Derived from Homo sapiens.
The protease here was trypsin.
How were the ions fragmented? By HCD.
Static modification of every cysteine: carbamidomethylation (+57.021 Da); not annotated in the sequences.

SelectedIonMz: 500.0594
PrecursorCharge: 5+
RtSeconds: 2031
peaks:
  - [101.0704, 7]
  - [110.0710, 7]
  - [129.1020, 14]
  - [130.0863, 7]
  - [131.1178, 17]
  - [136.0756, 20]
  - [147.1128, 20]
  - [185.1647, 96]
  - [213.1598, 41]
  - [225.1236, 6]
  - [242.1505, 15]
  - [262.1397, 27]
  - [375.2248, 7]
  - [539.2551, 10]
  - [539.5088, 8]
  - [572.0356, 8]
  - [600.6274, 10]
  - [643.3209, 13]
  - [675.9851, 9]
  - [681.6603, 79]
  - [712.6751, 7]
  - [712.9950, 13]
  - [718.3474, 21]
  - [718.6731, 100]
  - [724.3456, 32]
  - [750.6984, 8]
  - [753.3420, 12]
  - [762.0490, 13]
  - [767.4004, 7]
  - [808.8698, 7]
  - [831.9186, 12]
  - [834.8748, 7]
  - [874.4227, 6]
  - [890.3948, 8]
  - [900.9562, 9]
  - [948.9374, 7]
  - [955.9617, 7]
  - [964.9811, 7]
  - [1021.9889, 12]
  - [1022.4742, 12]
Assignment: IVLQN[+0.9840]GAHEVFNHREVNYIDK, favoured, 75% or IVLQNGAHEVFNHREVN[+0.9840]YIDK, outside chance, 10% or IVLQNGAHEVFN[+0.9840]HREVNYIDK, outside chance, 10%
Same sequence; the site is what is uncertain.
Protein: Quinone oxidoreductase (CRYZ, Q08257)
Protein positions: 188-208
Organism: Homo sapiens
Observed mass: 2495.261 Da
Annotated peaks (best match): 147.1128 y_1 +K, 262.1397 y_2 +D, 375.2248 y_3 +I, 767.4004 y_12++, 831.9186 y_13++ +E, 600.6274 y_14+++ +H, 643.3209 y_16+++ +GA, 1021.9889 y_17++ +N[+0.9840], 681.6603 y_17+++, 724.3456 y_18+++ +Q, 762.0490 y_19+++ +L, 213.1598 b_2 +IV, 129.1020 y_1-H2O, 130.0863 y_1-NH3, 955.9617 y_16-NH3++, 185.1647 a_2, 242.1505 int LQ, 101.0704 Q immonium, 110.0710 H immonium, 136.0756 Y immonium